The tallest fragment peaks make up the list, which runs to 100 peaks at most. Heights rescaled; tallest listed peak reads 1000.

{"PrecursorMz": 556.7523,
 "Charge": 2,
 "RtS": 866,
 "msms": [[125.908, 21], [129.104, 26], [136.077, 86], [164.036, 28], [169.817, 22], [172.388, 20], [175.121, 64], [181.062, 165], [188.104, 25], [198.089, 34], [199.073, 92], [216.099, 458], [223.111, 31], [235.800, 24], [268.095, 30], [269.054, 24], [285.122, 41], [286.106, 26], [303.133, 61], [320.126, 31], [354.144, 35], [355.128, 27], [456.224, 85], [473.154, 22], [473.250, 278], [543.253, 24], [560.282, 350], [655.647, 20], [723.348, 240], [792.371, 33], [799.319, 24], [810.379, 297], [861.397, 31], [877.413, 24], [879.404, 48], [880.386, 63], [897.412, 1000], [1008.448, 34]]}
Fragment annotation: 175.12 y1; 473.25 y4; 560.28 y5; 723.35 y6; 810.38 y7; 897.41 y8; 216.10 b2; 303.13 b3; 456.22 y4-NH3; 543.25 y5-NH3; 792.37 y7-H2O; 879.40 y8-H2O; 880.39 y8-NH3; 1008.45 y9-NH3; 198.09 b2-H2O; 199.07 b2-NH3; 285.12 b3-H2O; 286.11 b3-NH3; 188.10 a2; 136.08 Y immonium
Peptide matches:
1. SQSSYSPSNR - very high
Modified residues: none | Chemical formula: C44H69N15O19 | Calculated monoisotopic mass: 1111.4894 Da | Error: +0.6 ppm | Observed mass: 1111.490 Da | Termini: one end was not made by the enzyme

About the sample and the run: Protease for the digest: trypsin. Instrument: Orbitrap Exploris 480 (fragmentation by HCD).